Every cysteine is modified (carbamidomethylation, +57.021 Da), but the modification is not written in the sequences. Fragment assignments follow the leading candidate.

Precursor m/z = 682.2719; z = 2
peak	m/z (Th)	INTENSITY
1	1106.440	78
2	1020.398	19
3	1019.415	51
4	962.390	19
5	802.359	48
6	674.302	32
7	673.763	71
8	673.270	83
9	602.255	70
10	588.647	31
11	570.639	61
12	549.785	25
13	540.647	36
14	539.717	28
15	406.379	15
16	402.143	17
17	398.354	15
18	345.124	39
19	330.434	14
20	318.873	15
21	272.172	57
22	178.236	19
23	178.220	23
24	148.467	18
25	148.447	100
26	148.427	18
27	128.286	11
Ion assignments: prec-H2O 2+ = 673.27, y9 = 1106.44, y10 2+ = 602.26, y2 = 272.17, y8 = 1019.42, y6 = 802.36, b3 = 345.12, y5 = 674.30, y7 = 962.39, b4 = 402.14
Candidate peptides:
- CPSGCQCNQPR: near certain
Modified residues: only the fixed ones
Monoisotopic mass: 1362.5227 Da
Mass error: +4.8 ppm
Intensity explained: 49%
Cleavages seen: 7 of 10
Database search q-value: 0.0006
Neutral mass: 1362.529 Da
Specificity: one end was not made by the enzyme
Residues the ladder does not order: C7-Q9, P10-R11

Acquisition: Digest: trypsin. Instrument: Orbitrap Fusion Lumos; fragmentation: HCD.